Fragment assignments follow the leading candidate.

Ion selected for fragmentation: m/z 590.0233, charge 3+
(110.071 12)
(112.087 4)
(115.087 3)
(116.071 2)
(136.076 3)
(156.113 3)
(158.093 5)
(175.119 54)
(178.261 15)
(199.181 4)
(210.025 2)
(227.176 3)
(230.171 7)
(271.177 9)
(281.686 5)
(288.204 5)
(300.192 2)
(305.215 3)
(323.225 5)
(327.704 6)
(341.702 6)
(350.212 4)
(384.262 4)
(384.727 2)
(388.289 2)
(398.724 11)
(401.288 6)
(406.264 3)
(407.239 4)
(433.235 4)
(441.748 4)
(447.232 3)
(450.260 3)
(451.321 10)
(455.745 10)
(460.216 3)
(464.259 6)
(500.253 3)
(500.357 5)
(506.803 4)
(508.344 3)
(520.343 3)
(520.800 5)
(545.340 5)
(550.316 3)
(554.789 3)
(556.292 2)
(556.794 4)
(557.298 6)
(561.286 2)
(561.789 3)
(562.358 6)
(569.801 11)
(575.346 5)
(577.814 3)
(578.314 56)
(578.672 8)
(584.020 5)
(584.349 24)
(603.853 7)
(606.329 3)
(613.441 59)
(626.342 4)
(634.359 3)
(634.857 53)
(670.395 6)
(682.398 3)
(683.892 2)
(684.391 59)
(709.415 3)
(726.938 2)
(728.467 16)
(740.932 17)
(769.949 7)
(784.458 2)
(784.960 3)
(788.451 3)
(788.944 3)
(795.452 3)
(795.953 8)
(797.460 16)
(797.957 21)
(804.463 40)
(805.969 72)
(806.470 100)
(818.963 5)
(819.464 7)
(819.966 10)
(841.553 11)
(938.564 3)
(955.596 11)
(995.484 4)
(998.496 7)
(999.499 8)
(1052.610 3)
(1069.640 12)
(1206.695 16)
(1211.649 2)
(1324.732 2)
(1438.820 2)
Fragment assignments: 110.071 [imm(H)]; 112.087 [imm(R-NH3)]; 158.093 [y1-NH3]; 175.119 [y1]; 199.181 [internal II-CO]; 227.176 [internal II]; 271.177 [y2-NH3]; 281.686 [b2++]; 288.204 [y2]; 305.215 [intact tag]; 341.702 [b3-NH3++]; 350.212 [b3++]; 384.262 [y3-NH3]; 398.724 [b4-NH3++]; 401.288 [y3]; 406.264 [b1]; 407.239 [b4++]; 455.745 [b5-NH3++]; 464.259 [b5++]; 500.357 [y4]; 520.800 [b6++]; 545.340 [b2-NH3]; 569.801 [b7-NH3++]; 578.314 [b7++]; 584.020 [prec-H2O+++]; 584.349 [prec-NH3+++]; 603.853 [y10++]; 613.441 [y5]; 626.342 [b8-NH3++]; 634.857 [b8++]; 682.398 [b3-NH3]; 684.391 [b9++]; 728.467 [y6]; 740.932 [b10++]; 795.452 [b4-H2O]; 841.553 [y7]; 938.564 [y8-NH3]; 955.596 [y8]; 1052.610 [y9-NH3]; 1069.640 [y9]; 1206.695 [y10]
Possible peptides:
1. (+304.21)-TRHNNLDLVIIR (very high, 99%)
From protein: Isocitrate dehydrogenase [NAD] subunit, mitochondrial (Idh3b, Q91VA7); Precursor neutral mass: 1767.048 Da; Residues whose order the peaks leave open: none

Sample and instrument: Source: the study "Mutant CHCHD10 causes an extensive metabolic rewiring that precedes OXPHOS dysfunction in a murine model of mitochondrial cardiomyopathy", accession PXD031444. Sampled organism(s): Mus musculus. Experimental condition: material: heart. The proteins underwent trypsin digestion. Acquisition details: instrument Orbitrap Fusion Lumos, fragmentation HCD.